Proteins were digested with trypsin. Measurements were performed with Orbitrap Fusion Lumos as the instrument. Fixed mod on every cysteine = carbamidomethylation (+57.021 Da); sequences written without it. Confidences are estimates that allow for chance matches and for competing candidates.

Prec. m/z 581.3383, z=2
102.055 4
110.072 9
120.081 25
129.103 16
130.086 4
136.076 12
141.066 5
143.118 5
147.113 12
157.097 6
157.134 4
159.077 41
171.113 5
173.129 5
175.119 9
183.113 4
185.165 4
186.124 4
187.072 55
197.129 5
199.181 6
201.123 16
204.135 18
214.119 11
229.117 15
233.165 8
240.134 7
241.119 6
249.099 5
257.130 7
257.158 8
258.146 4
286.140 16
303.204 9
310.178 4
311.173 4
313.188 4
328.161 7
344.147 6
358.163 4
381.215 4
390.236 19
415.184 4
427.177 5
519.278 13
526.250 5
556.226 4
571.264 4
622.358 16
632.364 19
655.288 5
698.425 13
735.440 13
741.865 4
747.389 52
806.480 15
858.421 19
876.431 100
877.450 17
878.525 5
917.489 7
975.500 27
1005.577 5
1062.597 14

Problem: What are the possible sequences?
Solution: VGGAAALGALAYK - 0.90

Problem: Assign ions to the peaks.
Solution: 129.10 a2, 130.09 y1-17, 136.08 imm(Y), 147.11 y1, 157.10 b2, 186.12 a3, 214.12 b3, 310.18 y2, 381.22 y3, 622.36 y6, 735.44 y7, 806.48 y8, 1005.58 y11, 1062.60 y12

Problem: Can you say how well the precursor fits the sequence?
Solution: m/z calculated: 581.3350. Resulting error: +5.8 ppm.